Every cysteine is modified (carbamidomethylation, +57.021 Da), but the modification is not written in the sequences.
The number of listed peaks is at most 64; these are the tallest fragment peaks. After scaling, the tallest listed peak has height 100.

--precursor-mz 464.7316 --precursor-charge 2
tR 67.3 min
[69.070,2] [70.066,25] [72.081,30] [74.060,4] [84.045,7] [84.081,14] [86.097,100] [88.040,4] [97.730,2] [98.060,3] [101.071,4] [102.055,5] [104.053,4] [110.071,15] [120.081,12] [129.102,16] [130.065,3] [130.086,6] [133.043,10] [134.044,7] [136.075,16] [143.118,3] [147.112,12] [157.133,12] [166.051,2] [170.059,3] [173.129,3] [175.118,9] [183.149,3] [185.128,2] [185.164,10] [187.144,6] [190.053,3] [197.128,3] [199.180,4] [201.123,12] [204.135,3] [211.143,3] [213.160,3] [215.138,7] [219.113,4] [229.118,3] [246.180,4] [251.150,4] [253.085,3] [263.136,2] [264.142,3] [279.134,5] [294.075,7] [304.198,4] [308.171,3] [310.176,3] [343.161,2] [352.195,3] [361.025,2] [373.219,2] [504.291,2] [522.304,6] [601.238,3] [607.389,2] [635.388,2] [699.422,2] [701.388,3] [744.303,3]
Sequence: LTLHGLCD (confidence 99%)
PTMs: only the fixed ones | Molecular formula: C39H65N11O13S | Intensity explained: 39% | Bonds covered: 5 of 7 | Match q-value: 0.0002 | Protein: Tropomyosin 3, gamma (Tpm3, D3Z6I8) | Residues: 240-247 | Stretches of unproven order: L1-T2, H4-G5
Peak labels:
Imm-L/I	86.097
Imm-H	110.071
Imm-C(cam)	133.043
b2	215.138
y1	134.044
y2	294.075
b5	522.304
a2	187.144
Imm-T	74.060
Imm-D	88.040
internal-LHG	308.171
y5	601.238
internal-TLH	352.195
b2-18	197.128
b5-18	504.291
b6	635.388
a6	607.389

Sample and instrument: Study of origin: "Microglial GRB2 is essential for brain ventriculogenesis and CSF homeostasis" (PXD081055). Organism(s): Mus musculus. Digestion: trypsin. Note that the data were acquired on Q Exactive Plus with HCD fragmentation.